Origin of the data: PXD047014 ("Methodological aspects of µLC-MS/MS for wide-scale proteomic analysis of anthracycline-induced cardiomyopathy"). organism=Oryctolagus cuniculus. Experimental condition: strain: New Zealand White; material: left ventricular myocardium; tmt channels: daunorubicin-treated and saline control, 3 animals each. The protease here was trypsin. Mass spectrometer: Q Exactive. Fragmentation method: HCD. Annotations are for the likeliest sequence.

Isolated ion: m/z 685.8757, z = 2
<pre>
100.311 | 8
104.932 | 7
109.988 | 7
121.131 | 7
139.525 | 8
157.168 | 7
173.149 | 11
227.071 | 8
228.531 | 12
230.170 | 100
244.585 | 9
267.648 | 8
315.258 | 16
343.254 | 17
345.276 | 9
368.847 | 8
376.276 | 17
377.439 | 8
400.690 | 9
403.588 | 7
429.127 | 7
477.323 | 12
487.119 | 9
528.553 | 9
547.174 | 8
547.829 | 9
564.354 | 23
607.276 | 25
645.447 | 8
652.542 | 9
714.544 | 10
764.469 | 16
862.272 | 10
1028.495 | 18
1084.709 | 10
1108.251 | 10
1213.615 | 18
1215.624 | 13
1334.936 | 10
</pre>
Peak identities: 376.276 y1 +K(tmt); 477.323 y2 +T; 564.354 y3 +S; 764.469 y5 +SL; 1028.495 y7 +C(mmts)D; 343.254 b1 +(tmt)-I; 607.276 b3 +C(mmts)D; 315.258 a1; 230.170 tag ion
Possible identities:
* (tmt)-IC(mmts)DSLSTK(tmt) (confident)
Share of listed intensity explained: 47%; Cleavages seen: 5 of 7; Taxon: Oryctolagus cuniculus